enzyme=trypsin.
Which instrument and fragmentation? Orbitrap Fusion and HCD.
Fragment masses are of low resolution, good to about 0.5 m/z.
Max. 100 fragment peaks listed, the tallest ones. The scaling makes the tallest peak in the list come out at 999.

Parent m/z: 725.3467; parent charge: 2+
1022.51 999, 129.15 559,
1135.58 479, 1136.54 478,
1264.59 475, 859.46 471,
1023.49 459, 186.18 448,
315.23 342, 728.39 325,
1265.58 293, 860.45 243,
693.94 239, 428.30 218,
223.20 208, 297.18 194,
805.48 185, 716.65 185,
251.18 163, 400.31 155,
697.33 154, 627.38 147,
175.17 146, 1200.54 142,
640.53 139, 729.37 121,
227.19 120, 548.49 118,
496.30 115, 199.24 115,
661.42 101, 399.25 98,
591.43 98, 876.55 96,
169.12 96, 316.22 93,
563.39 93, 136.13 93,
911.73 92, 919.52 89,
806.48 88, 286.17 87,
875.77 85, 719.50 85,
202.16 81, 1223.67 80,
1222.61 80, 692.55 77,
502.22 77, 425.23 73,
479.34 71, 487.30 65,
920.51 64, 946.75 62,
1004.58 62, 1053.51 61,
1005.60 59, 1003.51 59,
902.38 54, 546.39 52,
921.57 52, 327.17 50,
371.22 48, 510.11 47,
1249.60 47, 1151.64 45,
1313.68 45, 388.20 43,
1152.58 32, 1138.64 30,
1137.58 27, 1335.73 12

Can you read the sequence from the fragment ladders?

A precursor at m/z 725.3467 with charge 2+ means a neutral mass of 1448.679 Da.

With water plus a proton (19.018) as the starting point, the y ladder from the C-terminus reads:
y1 175.17: +156.15 = R
y3 425.23: +250.06 = perhaps C + F, or C + M(+15.99), or H + L/I, or S + Y (order unknown)
y4 496.30: +71.07 = A
y5 627.38: +131.08 = M
y6 728.39: +101.01 = T
y7 859.46: +131.07 = M
y8 1022.51: +163.05 = Y
y9 1135.58: +113.07 = L/I
y10 1264.59: +129.01 = E
Gap between the last y ion and the whole peptide (MH+): 185.10 = perhaps A + N, or G + K/Q (order unknown)

b fragments, read from the N-terminus, starting with one proton (1.007):
b2 186.18: +185.17 = perhaps A + N, or G + K/Q (order unknown)
b3 315.23: +129.05 = E
b4 428.30: +113.07 = L/I
b5 591.43: +163.13 = Y

What the steps support is <185.17>ELYMTMA<250.06>R; they leave the rest open. Read L as L or I.

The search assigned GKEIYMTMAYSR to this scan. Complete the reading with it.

The gap of 185.17 is GK, calculated 185.116.
The gap of 250.06 is YS, calculated 250.095.
Whole peptide: calculated 1448.679 Da, measured 1448.679.

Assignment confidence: 99%
Peak labels:
| m/z | ion |
|---|---|
| 136.13 | imm. Y |
| 169.12 | b2-NH3 |
| 175.17 | y1 |
| 186.18 | b2 |
| 297.18 | b3-H2O |
| 315.23 | b3 |
| 400.31 | a4 |
| 425.23 | y3 |
| 428.30 | b4 |
| 479.34 | y4-NH3 |
| 496.30 | y4 |
| 563.39 | a5 |
| 591.43 | b5 |
| 627.38 | y5 |
| 716.65 | parent-H2O²⁺ |
| 728.39 | y6 |
| 729.37 | y6+i |
| 805.48 | b7-H2O |
| 806.48 | b7-H2O+i |
| 859.46 | y7 |
| 860.45 | y7+i |
| 1004.58 | y8-H2O |
| 1022.51 | y8 |
| 1023.49 | y8+i |
| 1135.58 | y9 |
| 1264.59 | y10 |
| 1265.58 | y10+i |